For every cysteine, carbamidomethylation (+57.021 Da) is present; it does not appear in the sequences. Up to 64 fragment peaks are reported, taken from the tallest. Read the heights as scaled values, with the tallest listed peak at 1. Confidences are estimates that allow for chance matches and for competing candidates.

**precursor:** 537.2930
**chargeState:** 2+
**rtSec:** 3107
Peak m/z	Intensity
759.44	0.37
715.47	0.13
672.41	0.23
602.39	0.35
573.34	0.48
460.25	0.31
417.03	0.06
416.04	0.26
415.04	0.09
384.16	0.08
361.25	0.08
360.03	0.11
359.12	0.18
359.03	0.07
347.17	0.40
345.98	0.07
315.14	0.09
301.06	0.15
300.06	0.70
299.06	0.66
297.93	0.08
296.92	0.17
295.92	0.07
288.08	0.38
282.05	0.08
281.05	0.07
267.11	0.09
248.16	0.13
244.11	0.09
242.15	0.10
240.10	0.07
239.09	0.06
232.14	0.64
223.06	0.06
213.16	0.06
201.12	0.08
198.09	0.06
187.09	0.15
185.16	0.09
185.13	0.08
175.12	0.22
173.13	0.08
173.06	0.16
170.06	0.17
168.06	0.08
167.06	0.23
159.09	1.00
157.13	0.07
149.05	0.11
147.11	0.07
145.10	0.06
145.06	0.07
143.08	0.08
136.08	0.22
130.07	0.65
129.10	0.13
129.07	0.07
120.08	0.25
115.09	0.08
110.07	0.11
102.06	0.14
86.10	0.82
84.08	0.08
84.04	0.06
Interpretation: DGDAIGALLTK (99%)
PTMs: none
Share of listed intensity explained: 21%
Bond coverage: 7 of 10
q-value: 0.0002
Protein's organism: Frankia alni
Neutral mass: 1072.571 Da
Stretches of unproven order: D1-G2, G6-L8
Assignments: 86.10 imm. L/I | 288.08 b3 | 602.39 y6 | 359.12 b4 | 173.06 b2 | 129.10 y1-H2O | 248.16 y2 | 715.47 y7 | 84.08 imm. K-NH3 | 361.25 y3 | 147.11 y1 | 145.06 a2

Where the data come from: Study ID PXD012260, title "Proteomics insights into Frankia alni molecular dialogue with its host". The sample was obtained from Frankia alni ACN14a. Sample details: strain: ACN14a. Cleaved with trypsin. Instrument for these spectra: Q Exactive.